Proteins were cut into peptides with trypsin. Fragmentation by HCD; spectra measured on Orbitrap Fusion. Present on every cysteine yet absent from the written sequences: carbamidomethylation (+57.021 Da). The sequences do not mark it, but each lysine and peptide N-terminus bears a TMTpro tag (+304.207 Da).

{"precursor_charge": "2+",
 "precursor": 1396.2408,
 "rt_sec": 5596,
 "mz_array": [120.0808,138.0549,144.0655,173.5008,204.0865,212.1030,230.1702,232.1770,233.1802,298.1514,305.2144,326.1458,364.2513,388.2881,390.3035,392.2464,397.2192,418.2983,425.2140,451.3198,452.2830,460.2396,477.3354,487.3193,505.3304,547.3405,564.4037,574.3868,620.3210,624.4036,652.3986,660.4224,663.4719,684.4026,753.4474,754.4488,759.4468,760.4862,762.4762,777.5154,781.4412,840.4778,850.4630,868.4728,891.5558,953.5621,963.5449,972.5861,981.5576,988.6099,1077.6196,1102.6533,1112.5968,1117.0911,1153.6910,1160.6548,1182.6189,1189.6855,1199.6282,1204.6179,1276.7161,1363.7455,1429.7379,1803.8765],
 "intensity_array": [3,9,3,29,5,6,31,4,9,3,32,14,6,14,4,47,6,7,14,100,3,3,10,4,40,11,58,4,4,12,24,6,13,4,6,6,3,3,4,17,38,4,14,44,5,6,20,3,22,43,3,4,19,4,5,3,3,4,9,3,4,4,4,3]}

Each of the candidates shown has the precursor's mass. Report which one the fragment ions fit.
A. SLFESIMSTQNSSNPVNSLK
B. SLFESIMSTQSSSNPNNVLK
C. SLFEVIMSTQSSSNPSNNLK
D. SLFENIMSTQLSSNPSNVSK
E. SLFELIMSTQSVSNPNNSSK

Choice B (SLFESIMSTQSSSNPNNVLK).

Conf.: 99%
Annotation: 120.08: Imm-F, 212.10: internal-NP, 305.21: intact tag, 326.15: internal-NPN, 364.25: a1, 392.25: b1, 425.21: internal-PNNV, 451.32: y1, 477.34: a2, 487.32: b2-H2O, 505.33: b2, 564.40: y2, 624.40: a3, 652.40: b3, 663.47: y3, 753.45: a4, 760.49: y4-NH3, 777.52: y4, 781.44: b4, 840.48: a5, 850.46: b5-H2O, 868.47: b5, 891.56: y5, 953.56: a6, 963.54: b6-H2O, 981.56: b6, 988.61: y6, 1102.65: y7, 1112.60: b7, 1189.69: y8, 1199.63: b8, 1276.72: y9, 1363.75: y10, 1803.88: b14